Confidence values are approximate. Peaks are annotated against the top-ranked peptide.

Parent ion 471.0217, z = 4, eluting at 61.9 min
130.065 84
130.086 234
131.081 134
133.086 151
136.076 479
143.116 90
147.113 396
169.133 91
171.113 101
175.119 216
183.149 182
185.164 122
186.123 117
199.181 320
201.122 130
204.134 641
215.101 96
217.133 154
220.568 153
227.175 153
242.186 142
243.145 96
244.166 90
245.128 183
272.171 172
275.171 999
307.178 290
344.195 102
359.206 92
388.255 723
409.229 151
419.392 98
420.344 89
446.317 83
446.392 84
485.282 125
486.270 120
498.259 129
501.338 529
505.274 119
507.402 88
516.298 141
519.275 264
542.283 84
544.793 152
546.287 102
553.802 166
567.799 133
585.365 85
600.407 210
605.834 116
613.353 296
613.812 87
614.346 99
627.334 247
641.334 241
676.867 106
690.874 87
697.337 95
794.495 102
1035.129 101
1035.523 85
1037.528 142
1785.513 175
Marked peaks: 147.113 y1, 204.134 y2, 275.171 y3, 388.255 y4, 501.338 y5, 600.407 y6, 485.282 y13³⁺, 242.186 b2, 409.229 b7²⁺, 1037.528 b9, 519.275 b9²⁺, 567.799 b10²⁺, 641.334 b11²⁺, 690.874 b12²⁺, 130.086 y1-NH3, 186.123 y2-H2O, 199.181 internal II-CO, 217.133 internal PF-CO, 227.175 internal II, 243.145 internal NK, 245.128 internal PF, 344.195 internal PFV, 136.076 immonium Y
Proposed peptide: LKDANKFGYPFVIIAGK (prob. 99%)
Modifications: none; Elemental formula: C91H141N21O22; Calculated mass: 1880.0560 Da; Bonds covered: 11 of 16

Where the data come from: The analysed material came from Homo sapiens. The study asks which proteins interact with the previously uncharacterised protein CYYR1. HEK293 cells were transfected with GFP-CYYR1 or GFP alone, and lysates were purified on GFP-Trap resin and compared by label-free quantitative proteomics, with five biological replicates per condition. Conditions of this sample: strain: HEK293; material: cell lysate; extract: GFP-Trap affinity pull-down. Digested with trypsin. Spectra were acquired by HCD fragmentation; the instrument was Q Exactive HF-X.